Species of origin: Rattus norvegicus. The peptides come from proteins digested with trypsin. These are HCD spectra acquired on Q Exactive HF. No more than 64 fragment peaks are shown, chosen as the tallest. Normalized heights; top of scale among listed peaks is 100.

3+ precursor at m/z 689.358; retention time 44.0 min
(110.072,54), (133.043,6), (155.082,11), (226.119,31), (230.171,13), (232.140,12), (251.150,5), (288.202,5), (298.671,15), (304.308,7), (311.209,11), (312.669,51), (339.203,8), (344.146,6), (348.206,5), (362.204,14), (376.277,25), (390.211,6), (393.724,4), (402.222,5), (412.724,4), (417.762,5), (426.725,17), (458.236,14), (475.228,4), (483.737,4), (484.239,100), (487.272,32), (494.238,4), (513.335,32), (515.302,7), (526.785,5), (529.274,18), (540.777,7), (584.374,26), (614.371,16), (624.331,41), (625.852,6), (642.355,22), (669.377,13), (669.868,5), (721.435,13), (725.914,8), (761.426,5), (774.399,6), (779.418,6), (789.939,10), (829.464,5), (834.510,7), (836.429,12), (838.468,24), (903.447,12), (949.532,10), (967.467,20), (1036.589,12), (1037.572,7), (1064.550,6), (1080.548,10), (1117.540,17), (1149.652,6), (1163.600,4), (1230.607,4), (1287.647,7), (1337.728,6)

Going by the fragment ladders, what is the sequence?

The precursor has m/z 689.358 and charge 3+, which gives a neutral mass of 2065.052 Da.

y ladder from the C-terminus, baseline water + proton = 19.018:
y2 232.140: +213.122 = perhaps G + R, or N + V (order unknown)
y4 458.236: +226.096 = perhaps E + P (order unknown)
y5 529.274: +71.038 = A
y6 642.355: +113.081 = L/I
y7 779.418: +137.063 = H
y8 836.429: +57.011 = G
y9 949.532: +113.103 = L/I
y10 1064.550: +115.018 = D
y11 1163.600: +99.050 = V
Subtract the last y ion from the whole peptide (MH+): 902.46 = an unread stretch

Reading from the N-terminal end, the b series starts at a proton (1.007):
b2 402.222: +401.215 = perhaps D + G, after taking off the terminal +229.16 (order unknown)
b3 515.302: +113.080 = L/I
b4 614.371: +99.069 = V
b5 774.399: +160.028 = C(+57.02)
b6 903.447: +129.048 = E
b8 1117.540: +214.093 = perhaps D + V (order unknown)
b9 1230.607: +113.067 = L/I
b10 1287.647: +57.040 = G

From these steps alone: [401.215 Da]LVC(cam)EVDLGHLA[226.096 Da][213.122 Da]. Each L may be isoleucine.

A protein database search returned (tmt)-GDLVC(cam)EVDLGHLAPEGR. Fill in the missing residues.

401.215 = (tmt)-GD (calculated 401.211)
226.096 = PE (calculated 226.095)
213.122 = GR (calculated 213.123)
Calculated mass 2065.047 Da; observed 2065.052 Da.

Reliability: confident
Peak assignments:
mz,ion
232.140,y2
458.236,y4
529.274,y5
642.355,y6
779.418,y7
390.211,y7^2
836.429,y8
949.532,y9
1064.550,y10
1163.600,y11
402.222,b2
515.302,b3
614.371,b4
774.399,b5
903.447,b6
1117.540,b8
1230.607,b9
1287.647,b10
344.146,internal-EVD
110.072,imm H
133.043,imm C(cam)
230.171,whole tag
Apparently also in the isolation window: (tmt)-AADHVEDLPGALSTLSDLHAHK(tmt) [z=4] - y1 376.277, b3 487.272, y2 513.335, y3 584.374, b4 624.331, y4 721.435, y5 834.510, b7 967.467, b8 1080.548, y8 1149.652